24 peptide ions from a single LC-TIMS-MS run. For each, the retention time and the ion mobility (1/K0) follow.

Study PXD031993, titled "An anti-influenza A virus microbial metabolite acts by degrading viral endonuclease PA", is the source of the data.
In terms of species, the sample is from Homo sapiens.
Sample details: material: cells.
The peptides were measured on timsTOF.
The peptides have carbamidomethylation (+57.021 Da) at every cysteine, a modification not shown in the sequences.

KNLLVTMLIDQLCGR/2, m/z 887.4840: 82.9 min, 1/K0 1.143
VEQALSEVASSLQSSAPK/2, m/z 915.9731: 53.5 min, 1/K0 1.152
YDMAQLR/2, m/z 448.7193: 25.6 min, 1/K0 0.833
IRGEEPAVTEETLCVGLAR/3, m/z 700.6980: 45.7 min, 1/K0 0.930
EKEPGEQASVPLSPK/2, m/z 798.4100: 19.6 min, 1/K0 1.032
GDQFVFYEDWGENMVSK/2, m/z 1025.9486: 75.0 min, 1/K0 1.182
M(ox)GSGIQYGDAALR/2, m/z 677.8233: 28.6 min, 1/K0 0.960
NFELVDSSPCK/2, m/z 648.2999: 35.4 min, 1/K0 0.937
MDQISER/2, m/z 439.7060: 13.8 min, 1/K0 0.796
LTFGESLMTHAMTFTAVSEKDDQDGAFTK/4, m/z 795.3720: 71.8 min, 1/K0 1.010
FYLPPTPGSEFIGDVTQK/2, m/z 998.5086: 74.3 min, 1/K0 1.187
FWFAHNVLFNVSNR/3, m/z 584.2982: 68.7 min, 1/K0 0.867
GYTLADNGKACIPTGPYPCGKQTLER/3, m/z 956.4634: 44.2 min, 1/K0 1.122
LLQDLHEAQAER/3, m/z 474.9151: 20.7 min, 1/K0 0.781
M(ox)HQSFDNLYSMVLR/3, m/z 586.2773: 60.7 min, 1/K0 0.818
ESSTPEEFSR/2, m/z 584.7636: 14.4 min, 1/K0 0.894
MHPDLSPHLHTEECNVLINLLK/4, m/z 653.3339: 62.9 min, 1/K0 0.934
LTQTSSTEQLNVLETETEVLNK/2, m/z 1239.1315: 64.2 min, 1/K0 1.329
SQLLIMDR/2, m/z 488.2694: 39.5 min, 1/K0 0.852
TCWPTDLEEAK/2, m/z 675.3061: 40.4 min, 1/K0 0.952
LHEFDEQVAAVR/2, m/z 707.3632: 28.2 min, 1/K0 0.995
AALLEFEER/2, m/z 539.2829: 45.1 min, 1/K0 0.910
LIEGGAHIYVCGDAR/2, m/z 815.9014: 29.5 min, 1/K0 1.118
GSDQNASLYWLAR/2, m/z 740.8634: 54.7 min, 1/K0 0.999